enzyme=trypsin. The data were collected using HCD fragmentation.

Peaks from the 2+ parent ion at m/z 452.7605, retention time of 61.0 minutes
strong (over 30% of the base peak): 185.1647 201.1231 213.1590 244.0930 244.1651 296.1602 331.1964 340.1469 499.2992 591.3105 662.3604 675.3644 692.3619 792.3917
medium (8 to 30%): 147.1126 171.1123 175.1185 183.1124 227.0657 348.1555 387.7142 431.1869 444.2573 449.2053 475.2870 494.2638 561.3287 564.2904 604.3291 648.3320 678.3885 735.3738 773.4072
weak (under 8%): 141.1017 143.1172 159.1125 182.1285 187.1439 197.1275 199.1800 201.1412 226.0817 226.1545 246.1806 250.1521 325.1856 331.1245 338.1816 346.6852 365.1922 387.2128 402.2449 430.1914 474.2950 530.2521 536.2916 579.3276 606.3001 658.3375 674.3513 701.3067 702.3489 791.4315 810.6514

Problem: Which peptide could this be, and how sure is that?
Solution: LVTPYSPK (99%)

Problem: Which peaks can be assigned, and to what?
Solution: y_1 at 147.1126; a_2 at 185.1647; b_2 at 213.1590; y_2-H2O at 226.1545; y_2 at 244.1651; y_5++ at 296.1602; y_3 at 331.1964; y_6++ at 346.6852; int. PYS at 348.1555; y_7-H2O++ at 387.2128; int. TPYS at 449.2053; y_4 at 494.2638; y_5 at 591.3105; y_6-H2O at 674.3513; y_6 at 692.3619; y_7-H2O at 773.4072; y_7 at 791.4315
Further peaks fit a co-eluting peptide: LGMENTLK (2+, m/z 453.24): b_2 at 171.1123; y_4 at 475.2870; y_5 at 604.3291; y_6 at 735.3738; y_7 at 792.3917